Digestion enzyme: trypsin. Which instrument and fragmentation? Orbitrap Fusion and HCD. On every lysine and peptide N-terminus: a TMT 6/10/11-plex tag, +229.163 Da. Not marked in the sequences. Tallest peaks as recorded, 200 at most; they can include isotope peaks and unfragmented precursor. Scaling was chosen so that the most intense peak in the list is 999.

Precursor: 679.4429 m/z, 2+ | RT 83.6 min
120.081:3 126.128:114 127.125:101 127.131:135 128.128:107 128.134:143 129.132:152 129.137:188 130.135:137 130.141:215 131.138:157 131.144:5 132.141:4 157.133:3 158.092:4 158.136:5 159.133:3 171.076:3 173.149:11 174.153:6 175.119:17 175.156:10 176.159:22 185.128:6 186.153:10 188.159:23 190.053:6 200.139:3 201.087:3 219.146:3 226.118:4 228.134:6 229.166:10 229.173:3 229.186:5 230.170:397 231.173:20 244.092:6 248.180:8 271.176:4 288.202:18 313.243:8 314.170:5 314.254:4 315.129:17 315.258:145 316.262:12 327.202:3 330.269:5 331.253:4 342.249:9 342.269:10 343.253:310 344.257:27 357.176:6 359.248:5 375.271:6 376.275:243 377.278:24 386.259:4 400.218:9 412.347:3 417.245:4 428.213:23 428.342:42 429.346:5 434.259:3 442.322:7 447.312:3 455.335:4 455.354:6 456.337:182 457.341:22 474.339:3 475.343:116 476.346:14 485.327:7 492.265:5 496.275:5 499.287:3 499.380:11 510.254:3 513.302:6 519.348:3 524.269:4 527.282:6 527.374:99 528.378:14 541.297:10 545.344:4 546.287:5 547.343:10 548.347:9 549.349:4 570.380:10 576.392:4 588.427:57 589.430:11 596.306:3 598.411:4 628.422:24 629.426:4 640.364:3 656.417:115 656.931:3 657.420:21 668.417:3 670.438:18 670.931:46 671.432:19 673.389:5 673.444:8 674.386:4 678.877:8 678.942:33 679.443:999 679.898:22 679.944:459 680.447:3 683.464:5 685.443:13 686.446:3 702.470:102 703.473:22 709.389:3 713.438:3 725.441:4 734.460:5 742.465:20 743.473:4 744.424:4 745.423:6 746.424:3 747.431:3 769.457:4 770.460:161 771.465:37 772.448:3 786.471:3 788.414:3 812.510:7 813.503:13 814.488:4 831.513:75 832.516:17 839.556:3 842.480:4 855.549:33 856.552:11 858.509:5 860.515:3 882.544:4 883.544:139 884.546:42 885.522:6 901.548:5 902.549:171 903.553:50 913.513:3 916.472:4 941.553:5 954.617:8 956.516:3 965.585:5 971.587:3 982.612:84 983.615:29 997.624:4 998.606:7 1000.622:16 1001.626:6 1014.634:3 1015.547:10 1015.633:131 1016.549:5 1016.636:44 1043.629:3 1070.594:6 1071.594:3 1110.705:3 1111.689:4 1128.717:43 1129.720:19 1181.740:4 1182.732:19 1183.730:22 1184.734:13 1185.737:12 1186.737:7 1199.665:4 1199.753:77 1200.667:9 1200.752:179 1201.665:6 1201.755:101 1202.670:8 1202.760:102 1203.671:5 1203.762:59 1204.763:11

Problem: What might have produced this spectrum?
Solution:
1. LIAENLVK: firm, 99%

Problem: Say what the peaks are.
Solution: 376.275 [y1], 475.343 [y2], 588.427 [y3], 702.470 [y4], 831.513 [y5], 902.549 [y6], 1015.633 [y7], 343.253 [b1], 456.337 [b2], 527.374 [b3], 656.417 [b4], 770.460 [b5], 883.544 [b6], 982.612 [b7], 359.248 [y1-NH3], 685.443 [y4-NH3], 813.503 [y5-H2O], 814.488 [y5-NH3], 885.522 [y6-NH3], 997.624 [y7-H2O], 998.606 [y7-NH3], 965.585 [b7-NH3], 315.258 [a1], 428.342 [a2], 499.380 [a3], 628.422 [a4], 742.465 [a5], 855.549 [a6], 954.617 [a7], 670.438 [precursor-H2O²⁺], 670.931 [precursor-NH3²⁺], 679.443 [precursor²⁺], 157.133 [int IA-CO], 185.128 [int IA], 200.139 [int NL-CO], 201.087 [int AE], 228.134 [int NL], 244.092 [int EN], 314.170 [int IAE], 315.129 [int AEN], 327.202 [int NLV], 357.176 [int ENL], 428.213 [int IAEN], 230.170 [cleaved tag], 126.128 [reporter], 127.125 [reporter], 127.131 [reporter], 128.128 [reporter], 128.134 [reporter], 129.132 [reporter], 129.137 [reporter], 130.135 [reporter], 130.141 [reporter], 131.138 [reporter], 131.144 [reporter], 132.141 [reporter+i], 231.173 [cleaved tag+i], 316.262 [a1+i], 344.257 [b1+i], 377.278 [y1+i], 429.346 [a2+i], 457.341 [b2+i], 476.346 [y2+i], 528.378 [b3+i], 589.430 [y3+i], 629.426 [a4+i], 657.420 [b4+i], 671.432 [precursor-NH3²⁺+i], 679.944 [precursor²⁺+i], 680.447 [precursor²⁺+2i], 686.446 [y4-NH3+i], 703.473 [y4+i], 743.473 [a5+i], 771.465 [b5+i], 832.516 [y5+i], 856.552 [a6+i], 884.546 [b6+i], 903.553 [y6+i], 983.615 [b7+i], 1016.636 [y7+i]

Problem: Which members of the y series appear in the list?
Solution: y1, y2, y3, y4, y5, y6 and y7.

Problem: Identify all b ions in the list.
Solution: b1, b2, b3, b4, b5, b6 and b7.

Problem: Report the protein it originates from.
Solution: GM14349p (anon-WO0153538.36, Q9VAC1), residues 240 to 247.